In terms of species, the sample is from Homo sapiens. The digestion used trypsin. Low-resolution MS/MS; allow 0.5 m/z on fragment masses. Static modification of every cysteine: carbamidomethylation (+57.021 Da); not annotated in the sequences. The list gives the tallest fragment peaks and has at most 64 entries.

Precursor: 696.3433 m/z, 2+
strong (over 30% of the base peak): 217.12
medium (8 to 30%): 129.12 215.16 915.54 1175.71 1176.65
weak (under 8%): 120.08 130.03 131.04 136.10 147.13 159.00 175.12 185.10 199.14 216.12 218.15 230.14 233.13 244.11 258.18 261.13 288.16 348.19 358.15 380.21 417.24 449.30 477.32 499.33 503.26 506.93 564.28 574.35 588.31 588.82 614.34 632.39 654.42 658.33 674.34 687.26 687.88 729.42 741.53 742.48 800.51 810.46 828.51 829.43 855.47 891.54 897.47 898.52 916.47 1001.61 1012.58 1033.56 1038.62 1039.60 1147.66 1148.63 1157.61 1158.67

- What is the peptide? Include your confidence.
  SSKGGPGSAVSPYPT [almost certain]

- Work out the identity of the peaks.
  [(120.08, "y1"), (136.10, "imm(Y)"), (147.13, "a2"), (175.12, "b2"), (199.14, "y2-H2O"), (217.12, "y2"), (380.21, "y3"), (417.24, "b5"), (477.32, "y4"), (564.28, "y5"), (658.33, "b8"), (729.42, "b9"), (800.51, "a10"), (810.46, "b10-H2O"), (828.51, "b10"), (829.43, "b10 iso1"), (897.47, "b11-H2O"), (915.54, "b11"), (916.47, "b11 iso1"), (1012.58, "b12"), (1147.66, "a13"), (1157.61, "b13-H2O"), (1175.71, "b13"), (1176.65, "b13 iso1")]

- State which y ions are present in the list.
  y1, y2, y3, y4 and y5.